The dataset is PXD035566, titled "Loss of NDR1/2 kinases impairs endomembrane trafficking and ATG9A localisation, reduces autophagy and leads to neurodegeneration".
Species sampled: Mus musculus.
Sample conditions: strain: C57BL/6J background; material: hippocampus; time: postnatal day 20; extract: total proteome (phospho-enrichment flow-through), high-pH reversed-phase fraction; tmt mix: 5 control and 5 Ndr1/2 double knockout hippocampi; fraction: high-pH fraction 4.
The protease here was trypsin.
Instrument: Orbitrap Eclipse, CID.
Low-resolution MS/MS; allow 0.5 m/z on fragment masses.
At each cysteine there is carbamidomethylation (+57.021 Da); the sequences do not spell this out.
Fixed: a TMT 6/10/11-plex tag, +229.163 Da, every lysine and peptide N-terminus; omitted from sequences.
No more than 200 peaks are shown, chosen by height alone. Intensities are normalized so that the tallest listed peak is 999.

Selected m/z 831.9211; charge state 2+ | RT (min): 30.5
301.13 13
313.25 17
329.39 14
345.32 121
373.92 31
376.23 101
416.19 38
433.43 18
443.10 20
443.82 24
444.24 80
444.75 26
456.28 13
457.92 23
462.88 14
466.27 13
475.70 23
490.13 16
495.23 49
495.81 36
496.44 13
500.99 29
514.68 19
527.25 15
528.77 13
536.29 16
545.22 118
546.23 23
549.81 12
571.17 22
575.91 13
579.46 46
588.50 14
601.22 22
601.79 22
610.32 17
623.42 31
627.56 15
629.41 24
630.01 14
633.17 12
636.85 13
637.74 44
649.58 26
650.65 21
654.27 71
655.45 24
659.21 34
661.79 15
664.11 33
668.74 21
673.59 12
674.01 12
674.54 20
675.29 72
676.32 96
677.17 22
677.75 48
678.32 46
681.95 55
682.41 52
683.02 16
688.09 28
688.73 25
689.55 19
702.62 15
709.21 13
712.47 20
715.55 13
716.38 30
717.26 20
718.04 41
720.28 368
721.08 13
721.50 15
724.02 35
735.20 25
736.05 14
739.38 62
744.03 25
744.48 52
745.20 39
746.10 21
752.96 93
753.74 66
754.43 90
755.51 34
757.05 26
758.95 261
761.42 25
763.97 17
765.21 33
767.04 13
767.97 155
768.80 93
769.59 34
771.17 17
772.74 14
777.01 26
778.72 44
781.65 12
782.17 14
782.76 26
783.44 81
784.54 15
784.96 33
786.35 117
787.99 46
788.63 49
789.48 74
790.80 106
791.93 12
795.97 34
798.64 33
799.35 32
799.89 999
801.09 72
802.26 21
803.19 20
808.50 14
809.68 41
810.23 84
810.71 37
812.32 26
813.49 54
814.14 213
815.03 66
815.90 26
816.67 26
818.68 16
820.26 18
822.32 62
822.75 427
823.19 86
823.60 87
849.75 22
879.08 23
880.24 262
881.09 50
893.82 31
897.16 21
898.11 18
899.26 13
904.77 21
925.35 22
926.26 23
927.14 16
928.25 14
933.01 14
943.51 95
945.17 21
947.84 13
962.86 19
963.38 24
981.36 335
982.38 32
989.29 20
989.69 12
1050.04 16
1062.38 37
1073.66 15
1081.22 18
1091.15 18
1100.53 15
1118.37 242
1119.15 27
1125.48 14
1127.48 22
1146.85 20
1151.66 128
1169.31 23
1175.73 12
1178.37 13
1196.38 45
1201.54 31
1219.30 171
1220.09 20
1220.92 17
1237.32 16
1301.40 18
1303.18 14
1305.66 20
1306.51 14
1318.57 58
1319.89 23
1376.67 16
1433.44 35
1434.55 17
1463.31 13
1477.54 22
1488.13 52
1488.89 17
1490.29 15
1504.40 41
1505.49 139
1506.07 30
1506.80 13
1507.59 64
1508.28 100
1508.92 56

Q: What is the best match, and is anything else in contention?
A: DVTHTCPSCK
Reliability: 0.99

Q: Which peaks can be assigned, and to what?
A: b(1)+ = 345.32, y(1)+ = 376.23, a(2)+ = 416.19, b(2)+ = 444.24, b(3)+ = 545.22, b(3)+ isotope = 546.23, a(4)+ = 654.27, b(4)+ = 682.41, y(4)+ = 720.28, b(5)+ = 783.44, b(5)+ isotope = 784.54, precursor-H2O++ = 822.75, y(5)+ = 880.24, y(5)+ isotope = 881.09, b(6)-H2O+ = 925.35, b(6)+ = 943.51, y(6)-H2O+ = 963.38, y(6)+ = 981.36, y(6)+ isotope = 982.38, y(7)+ = 1118.37, b(8)+ = 1127.48, y(8)-H2O+ = 1201.54, y(8)+ = 1219.30, y(9)+ = 1318.57

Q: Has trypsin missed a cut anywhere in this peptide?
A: No missed cleavages.

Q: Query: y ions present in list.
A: y1, y4, y5, y6, y7, y8 and y9.

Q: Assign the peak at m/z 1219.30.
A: What appears at m/z 1219.30 is y(8)+, namely the last 8 residues (THTCPSCK), charge 1+.